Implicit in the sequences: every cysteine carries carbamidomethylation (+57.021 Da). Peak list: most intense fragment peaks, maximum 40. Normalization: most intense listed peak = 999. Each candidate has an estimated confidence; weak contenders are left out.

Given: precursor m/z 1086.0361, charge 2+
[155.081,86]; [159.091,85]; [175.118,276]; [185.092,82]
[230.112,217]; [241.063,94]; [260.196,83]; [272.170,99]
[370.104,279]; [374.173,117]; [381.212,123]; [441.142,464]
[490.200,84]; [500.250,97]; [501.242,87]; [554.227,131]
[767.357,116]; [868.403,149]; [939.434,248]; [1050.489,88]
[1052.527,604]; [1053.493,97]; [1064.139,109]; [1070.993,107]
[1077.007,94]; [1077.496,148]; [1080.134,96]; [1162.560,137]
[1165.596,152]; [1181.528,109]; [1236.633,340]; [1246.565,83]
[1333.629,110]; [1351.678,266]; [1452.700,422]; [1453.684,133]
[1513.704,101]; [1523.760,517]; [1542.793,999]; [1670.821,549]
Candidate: TQGNVFATDAILATLMSCTR selected as M+1
Conf.: 90%
Modified residues: only the fixed ones; Chemical formula: C91H152N26O31S2; Matched intensity: 49%; Taxon: Homo sapiens; Observed mass: 2170.058 Da (M+1 peak); Order not fixed by the main ion series: T1-Q2, G3-V5, L15-T19
Identified fragments:
[155.081,86] ?; [159.091,85] ?; [175.118,276] y1; [185.092,82] ?
[230.112,217] b2; [241.063,94] ?; [260.196,83] ?; [272.170,99] ?
[370.104,279] ?; [374.173,117] ?; [381.212,123] ?; [441.142,464] ?
[490.200,84] ?; [500.250,97] b5; [501.242,87] ?; [554.227,131] ?
[767.357,116] y6; [868.403,149] y7; [939.434,248] y8; [1050.489,88] ?
[1052.527,604] y9; [1053.493,97] ?; [1064.139,109] ?; [1070.993,107] ?
[1077.007,94] p-NH3²⁺; [1077.496,148] ?; [1080.134,96] ?; [1162.560,137] ?
[1165.596,152] y10; [1181.528,109] ?; [1236.633,340] y11; [1246.565,83] ?
[1333.629,110] ?; [1351.678,266] y12; [1452.700,422] y13; [1453.684,133] ?
[1513.704,101] ?; [1523.760,517] y14; [1542.793,999] ?; [1670.821,549] y15

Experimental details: The biological material was derived from Homo sapiens. The sample: material: colon mucosal biopsy (sigmoid colon); clinical group: healthy; treatment: formalin-fixed paraffin-embedded; time: 30 min at room temperature before stabilization; method: label-free nanoLC-MS/MS, Q Exactive Plus, positive HCD. The protein sample was treated with trypsin for digestion. Fragmentation technique: HCD.